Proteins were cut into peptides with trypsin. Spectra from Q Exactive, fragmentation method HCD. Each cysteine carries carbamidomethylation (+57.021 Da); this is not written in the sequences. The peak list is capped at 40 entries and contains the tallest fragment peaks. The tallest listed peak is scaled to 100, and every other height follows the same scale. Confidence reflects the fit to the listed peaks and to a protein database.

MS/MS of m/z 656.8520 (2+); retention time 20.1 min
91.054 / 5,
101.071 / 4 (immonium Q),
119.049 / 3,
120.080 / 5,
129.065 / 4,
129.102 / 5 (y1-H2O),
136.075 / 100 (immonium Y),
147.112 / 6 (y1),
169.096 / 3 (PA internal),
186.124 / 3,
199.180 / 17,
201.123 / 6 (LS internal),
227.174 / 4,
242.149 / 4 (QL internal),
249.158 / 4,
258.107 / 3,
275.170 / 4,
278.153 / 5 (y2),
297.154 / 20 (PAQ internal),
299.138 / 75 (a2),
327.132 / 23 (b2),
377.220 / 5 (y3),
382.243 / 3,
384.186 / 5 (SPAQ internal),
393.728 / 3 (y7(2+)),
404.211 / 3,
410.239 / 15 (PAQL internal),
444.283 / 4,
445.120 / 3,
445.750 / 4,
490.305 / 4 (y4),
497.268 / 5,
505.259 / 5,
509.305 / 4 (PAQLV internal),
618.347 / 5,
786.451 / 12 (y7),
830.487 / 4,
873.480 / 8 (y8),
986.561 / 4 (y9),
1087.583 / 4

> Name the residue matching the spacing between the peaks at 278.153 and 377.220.
The observed gap, 99.067, agrees with the residue mass of valine (V), 99.068.

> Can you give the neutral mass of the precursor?
Neutral mass = 2 × (m/z − 1.00728) = 1311.689 Da.

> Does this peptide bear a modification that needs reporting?
Modifications to report: none.

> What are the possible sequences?
YYLSPAQLVMK (secure, 99%)

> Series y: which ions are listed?
y1, y2, y3, y4, y7, y8 and y9.